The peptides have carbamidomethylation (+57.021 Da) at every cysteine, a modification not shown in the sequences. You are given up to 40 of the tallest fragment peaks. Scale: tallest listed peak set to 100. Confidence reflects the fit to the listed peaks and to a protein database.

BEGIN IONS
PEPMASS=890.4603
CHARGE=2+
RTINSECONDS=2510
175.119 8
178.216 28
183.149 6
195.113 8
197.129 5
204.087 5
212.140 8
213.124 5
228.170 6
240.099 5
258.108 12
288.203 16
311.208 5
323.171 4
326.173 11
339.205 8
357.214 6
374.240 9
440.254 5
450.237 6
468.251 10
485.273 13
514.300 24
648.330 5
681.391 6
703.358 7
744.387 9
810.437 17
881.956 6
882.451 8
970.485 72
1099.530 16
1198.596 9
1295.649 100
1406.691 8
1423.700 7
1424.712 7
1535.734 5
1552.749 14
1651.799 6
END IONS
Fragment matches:
175.119	y1
288.203	y2
514.300	y4
744.387	y6
970.485	y8
1099.530	y9
1198.596	y10
1295.649	y11
648.330	y11(2+)
1423.700	y12
1552.749	y13
1651.799	y14
228.170	b2
357.214	b3
485.273	b4
681.391	b6
810.437	b7
1406.691	y12-NH3
703.358	y12-H2O(2+)
1535.734	y13-NH3
339.205	b3-H2O
468.251	b4-NH3
881.956	precursor-NH3(2+)
197.129	int PV
240.099	int EQ-H2O
258.108	int EQ
326.173	int PVE
882.451	precursor-NH3(2+) iso1
1424.712	y12 iso1
Ranked matches:
1. KVEQPVEPETEPELR: very strong, 99%
Modifications: none | Chemical formula: C77H126N20O28 | Precursor mass error: +0.6 ppm | Share of listed intensity explained: 83% | Bond coverage: 11 of 14 | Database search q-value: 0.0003 | Order taken from the database: P8-E9, T10-E11, P12-E13

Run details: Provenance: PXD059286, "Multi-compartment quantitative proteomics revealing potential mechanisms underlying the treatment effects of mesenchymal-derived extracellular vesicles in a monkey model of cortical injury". Origin (species): Macaca mulatta. Sample details: material: depleted plasma; health: cortical injury of primary motor cortex; time: 14 days after injury (before second infusion). The enzyme used for digestion was trypsin. Instrument: Orbitrap Fusion Lumos; fragmentation: HCD.